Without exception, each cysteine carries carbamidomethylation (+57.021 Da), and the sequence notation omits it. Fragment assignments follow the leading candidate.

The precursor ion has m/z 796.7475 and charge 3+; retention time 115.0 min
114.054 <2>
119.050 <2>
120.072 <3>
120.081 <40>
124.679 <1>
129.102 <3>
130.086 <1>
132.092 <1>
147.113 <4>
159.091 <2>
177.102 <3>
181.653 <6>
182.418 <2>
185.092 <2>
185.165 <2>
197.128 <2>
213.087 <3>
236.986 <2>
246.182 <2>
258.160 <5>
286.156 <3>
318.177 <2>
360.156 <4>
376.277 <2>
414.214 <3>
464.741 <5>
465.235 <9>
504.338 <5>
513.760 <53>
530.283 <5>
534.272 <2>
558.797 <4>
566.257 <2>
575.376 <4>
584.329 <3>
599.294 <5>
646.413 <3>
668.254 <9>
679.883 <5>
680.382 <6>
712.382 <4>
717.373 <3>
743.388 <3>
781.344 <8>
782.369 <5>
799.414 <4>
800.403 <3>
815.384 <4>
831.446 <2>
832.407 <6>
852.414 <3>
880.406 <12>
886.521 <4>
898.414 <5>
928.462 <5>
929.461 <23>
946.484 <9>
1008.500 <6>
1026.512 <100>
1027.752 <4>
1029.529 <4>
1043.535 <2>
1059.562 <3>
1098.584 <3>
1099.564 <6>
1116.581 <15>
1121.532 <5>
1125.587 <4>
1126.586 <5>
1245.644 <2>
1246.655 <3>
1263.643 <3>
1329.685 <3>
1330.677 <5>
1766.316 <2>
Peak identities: y1 +K 147.113; y2 +V 246.182; y6 717.373; y7 +D 832.407; y8 +P 929.461; y8^2 465.235; y9 +P 1026.512; y9^2 513.760; y10 +V 1125.587; y12 +GF 1329.685; b2 +WV 286.156; b3 +Q 414.214; b5 +NA 599.294; b6 +L 712.382; b7 +S 799.414; b8 +F 946.484; b9 +I 1059.562; b10 +G 1116.581; b11 +F 1263.643; y1-H2O 129.102; y1-NH3 130.086; y7-NH3 815.384; y9-H2O 1008.500; y19-NH3^2 1043.535; b8-H2O 928.462; b10-H2O 1098.584; b10-NH3 1099.564; b11-H2O 1245.644; a2 258.160; int(PD-CO) 185.092; int(VP) 197.128; int(PD) 213.087; int(PPDEND) 668.254; Imm-F 120.081; Imm-W 159.091; y10+i 1126.586; b11-H2O+i 1246.655; y12+i 1330.677
Assignment: WVQNALSFIGFVPPDENDLVK
Confidence in the match: very strong, 99%
Mods: none; Molecular formula: C112H166N26O32; Precursor mass error: +1.9 ppm; Backbone bonds with an ion: 15 of 20; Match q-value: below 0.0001; Species: Mycobacterium tuberculosis; Precursor neutral mass: 2387.221 Da; Order not shown by the fragments: W1-V2, N4-A5, E16-L19

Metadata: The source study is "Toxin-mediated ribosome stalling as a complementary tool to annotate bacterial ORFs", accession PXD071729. Source species: Mycobacterium tuberculosis H37Rv. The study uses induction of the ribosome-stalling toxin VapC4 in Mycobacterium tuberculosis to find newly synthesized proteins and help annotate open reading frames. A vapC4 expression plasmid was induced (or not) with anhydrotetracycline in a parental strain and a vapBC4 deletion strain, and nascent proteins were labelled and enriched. The proteins underwent trypsin digestion. Instrument used: Orbitrap Eclipse.